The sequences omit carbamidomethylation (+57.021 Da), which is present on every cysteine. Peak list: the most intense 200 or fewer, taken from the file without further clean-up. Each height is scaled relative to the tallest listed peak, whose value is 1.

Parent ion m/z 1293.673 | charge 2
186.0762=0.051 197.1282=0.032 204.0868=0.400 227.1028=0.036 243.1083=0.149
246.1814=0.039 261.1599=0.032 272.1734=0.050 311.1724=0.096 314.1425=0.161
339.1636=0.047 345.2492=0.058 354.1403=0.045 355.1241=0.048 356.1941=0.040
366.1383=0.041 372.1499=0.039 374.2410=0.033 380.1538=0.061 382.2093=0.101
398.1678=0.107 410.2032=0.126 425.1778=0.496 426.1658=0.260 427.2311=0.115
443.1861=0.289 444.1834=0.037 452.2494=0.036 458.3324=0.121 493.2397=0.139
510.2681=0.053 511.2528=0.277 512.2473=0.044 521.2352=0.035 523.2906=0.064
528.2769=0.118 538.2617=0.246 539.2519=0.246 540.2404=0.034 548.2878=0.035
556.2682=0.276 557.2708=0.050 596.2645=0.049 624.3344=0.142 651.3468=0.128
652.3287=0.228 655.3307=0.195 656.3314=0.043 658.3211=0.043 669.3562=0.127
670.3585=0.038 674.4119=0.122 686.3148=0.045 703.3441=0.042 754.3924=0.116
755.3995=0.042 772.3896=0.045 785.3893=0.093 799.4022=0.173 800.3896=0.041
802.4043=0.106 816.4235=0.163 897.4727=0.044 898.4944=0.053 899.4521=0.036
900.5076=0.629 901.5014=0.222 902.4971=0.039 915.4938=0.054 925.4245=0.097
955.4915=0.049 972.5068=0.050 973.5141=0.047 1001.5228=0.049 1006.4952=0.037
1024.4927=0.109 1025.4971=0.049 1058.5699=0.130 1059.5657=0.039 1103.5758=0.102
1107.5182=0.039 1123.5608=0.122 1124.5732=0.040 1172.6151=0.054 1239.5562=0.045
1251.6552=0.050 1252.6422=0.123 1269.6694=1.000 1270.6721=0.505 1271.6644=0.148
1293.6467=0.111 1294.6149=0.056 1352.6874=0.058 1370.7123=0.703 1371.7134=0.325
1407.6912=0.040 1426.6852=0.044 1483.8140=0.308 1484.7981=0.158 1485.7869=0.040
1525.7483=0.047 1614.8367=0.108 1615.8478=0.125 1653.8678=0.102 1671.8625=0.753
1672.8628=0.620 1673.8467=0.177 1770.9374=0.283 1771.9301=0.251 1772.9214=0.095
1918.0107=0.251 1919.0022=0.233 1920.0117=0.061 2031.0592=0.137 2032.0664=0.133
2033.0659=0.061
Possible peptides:
1. EAGNAILFVGMITPNGTPESELVVK - 0.99
Modifications: none; Calculated monoisotopic mass: 2585.3411 Da; Matched intensity: 71%; From protein: Filamin-A (DPMN_032751, A0A9D4RKE0); Residues: 786-810; Organism: Dreissena polymorpha; Neutral mass: 2585.331 Da; Order not shown by the fragments: E1-N4, G16-T17, P18-E19, S20-E21, V24-K25
Fragment matches:
y12: 1269.6694
y16: 1671.8625
y13: 1370.7123
y8: 900.5076
y16 isotope: 1672.8628
y12 isotope: 1270.6721
b5-H2O: 425.1778
y13 isotope: 1371.7134
y14: 1483.8140
b5: 443.1861
y17: 1770.9374
b6: 556.2682
b5-NH3: 426.1658
y17 isotope: 1771.9301
y18: 1918.0107
b6-NH3: 539.2519
b6-H2O: 538.2617
y18 isotope: 1919.0022
b7-NH3: 652.3287
internal PESELV: 655.3307
b8-NH3: 799.4022
b8: 816.4235
internal AGN: 243.1083
y12 2nd isotope: 1271.6644
y19: 2031.0592
y19 isotope: 2032.0664
y10: 1058.5699
b7-H2O: 651.3468
b7: 669.3562
y15 isotope: 1615.8478
y12-NH3: 1252.6422
y6: 674.4119
y4: 458.3324
a6: 528.2769
y15: 1614.8367
y16-H2O: 1653.8678
y17 2nd isotope: 1772.9214
y18 2nd isotope: 1920.0117
y19 2nd isotope: 2033.0659
y13-H2O: 1352.6874
y3: 345.2492
b9: 915.4938
y11: 1172.6151
b6 isotope: 557.2708
y12-H2O: 1251.6552
b10: 972.5068
internal PNGTPE: 596.2645
b10-NH3: 955.4915
b4-NH3: 355.1241
b10 isotope: 973.5141
b4-H2O: 354.1403
b9-H2O: 897.4727
internal PESELV isotope: 656.3314
internal GNAI: 356.1941
b4: 372.1499
y10 isotope: 1059.5657
y2: 246.1814
b7 isotope: 670.3585
internal PE: 227.1028
internal ILF: 374.2410
internal LF: 261.1599

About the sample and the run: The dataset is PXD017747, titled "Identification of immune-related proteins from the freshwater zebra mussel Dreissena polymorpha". The biological material was derived from Dreissena polymorpha. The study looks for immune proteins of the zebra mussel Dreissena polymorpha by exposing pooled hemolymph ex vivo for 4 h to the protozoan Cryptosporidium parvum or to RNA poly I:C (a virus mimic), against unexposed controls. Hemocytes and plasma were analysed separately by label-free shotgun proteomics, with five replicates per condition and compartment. The peptides come from proteins digested with trypsin. The spectra were recorded on Q Exactive HF.